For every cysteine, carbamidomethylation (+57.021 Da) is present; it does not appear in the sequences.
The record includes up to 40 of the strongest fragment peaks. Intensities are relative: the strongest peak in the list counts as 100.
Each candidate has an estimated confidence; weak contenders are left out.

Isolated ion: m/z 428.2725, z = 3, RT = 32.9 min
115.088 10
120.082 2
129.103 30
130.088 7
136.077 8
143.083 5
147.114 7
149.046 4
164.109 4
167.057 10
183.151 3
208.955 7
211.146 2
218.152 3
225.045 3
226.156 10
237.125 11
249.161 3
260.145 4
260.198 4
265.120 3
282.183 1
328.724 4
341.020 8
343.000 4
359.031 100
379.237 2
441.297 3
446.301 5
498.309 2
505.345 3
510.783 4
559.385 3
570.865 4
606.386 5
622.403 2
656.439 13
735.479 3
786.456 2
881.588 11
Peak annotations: 147.114: y1+; 260.198: y2+; 446.301: y4+; 559.385: y5+; 656.439: y6+; 328.724: y6++; 881.588: y8+; 441.297: y8++; 505.345: y9++; 570.865: y10++; 606.386: y11++; 143.083: b2+; 129.103: y1-H2O+; 130.088: y1-NH3+; 115.088: a2+
Best match: AAMKPKPLSVLK, probability 99%
PTMs: none
Calculated monoisotopic mass: 1281.7843 Da
Intensity explained: 35%
Bond coverage: 9 of 11
Protein: Dual E2 ubiquitin-conjugating enzyme/E3 ubiquitin-protein ligase BIRC6 (BIRC6, Q9NR09)
Residues: 4511-4522
Taxon: Homo sapiens
Stretches of unproven order: P5-K6, S9-V10

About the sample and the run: The sample derives from Homo sapiens. Digestion was done with trypsin. Fragmentation mode: HCD.